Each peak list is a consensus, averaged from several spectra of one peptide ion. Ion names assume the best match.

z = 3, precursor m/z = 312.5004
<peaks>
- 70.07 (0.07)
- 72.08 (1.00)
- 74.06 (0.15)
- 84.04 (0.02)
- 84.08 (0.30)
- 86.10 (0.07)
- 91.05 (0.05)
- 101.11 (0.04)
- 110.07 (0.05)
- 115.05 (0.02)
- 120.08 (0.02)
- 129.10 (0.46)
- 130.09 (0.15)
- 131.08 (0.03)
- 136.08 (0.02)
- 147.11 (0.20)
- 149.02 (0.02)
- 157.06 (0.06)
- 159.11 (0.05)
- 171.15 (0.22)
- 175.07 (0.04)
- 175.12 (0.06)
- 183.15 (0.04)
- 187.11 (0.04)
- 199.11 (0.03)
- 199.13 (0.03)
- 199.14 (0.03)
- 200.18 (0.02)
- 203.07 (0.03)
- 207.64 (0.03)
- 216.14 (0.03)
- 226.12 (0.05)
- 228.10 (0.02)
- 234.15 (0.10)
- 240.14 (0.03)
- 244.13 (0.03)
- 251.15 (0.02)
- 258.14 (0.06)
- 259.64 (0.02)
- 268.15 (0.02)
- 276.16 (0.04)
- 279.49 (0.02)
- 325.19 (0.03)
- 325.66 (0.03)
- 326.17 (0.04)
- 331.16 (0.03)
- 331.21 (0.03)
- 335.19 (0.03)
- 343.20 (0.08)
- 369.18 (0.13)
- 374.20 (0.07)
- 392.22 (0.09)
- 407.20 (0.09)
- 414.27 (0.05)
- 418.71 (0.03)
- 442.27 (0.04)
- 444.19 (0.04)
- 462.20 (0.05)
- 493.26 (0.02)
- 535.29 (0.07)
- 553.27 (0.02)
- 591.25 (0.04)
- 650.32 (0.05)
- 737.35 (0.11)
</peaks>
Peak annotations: 147.11 -> y1 +K, 74.06 -> y1++, 276.16 -> y2 +E, 407.20 -> y3 +M, 535.29 -> y4 +K, 268.15 -> y4++, 650.32 -> y5 +D, 325.66 -> y5++, 737.35 -> y6 +S, 369.18 -> y6++, 418.71 -> y7++ +V, 199.14 -> b2 +VV, 129.10 -> y1-H2O, 130.09 -> y1-NH3, 258.14 -> y2-H2O, 259.64 -> y4-NH3++, 171.15 -> a2, 159.11 -> int VS-CO, 175.07 -> int SD-CO, 187.11 -> int VS, 203.07 -> int SD, 216.14 -> int DK-CO, 244.13 -> int DK, 331.16 -> int SDK, 462.20 -> int SDKM, 72.08 -> immonium V, 84.04 -> immonium E-H2O, 84.08 -> immonium K-NH3, 101.11 -> immonium K
ID: VVSDKMEK
Estimated probability: 0.99
Close rivals: none
PTMs: none
Calculated monoisotopic mass: 934.4794 Da
Share of listed intensity explained: 71%
Backbone bonds with an ion: 7 of 7
Protein: Small ribosomal subunit protein uS17 (rpsQ, P0AG63)
Residues whose order the peaks leave open: none

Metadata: The sample was taken from Escherichia coli. Fragmentation | HCD.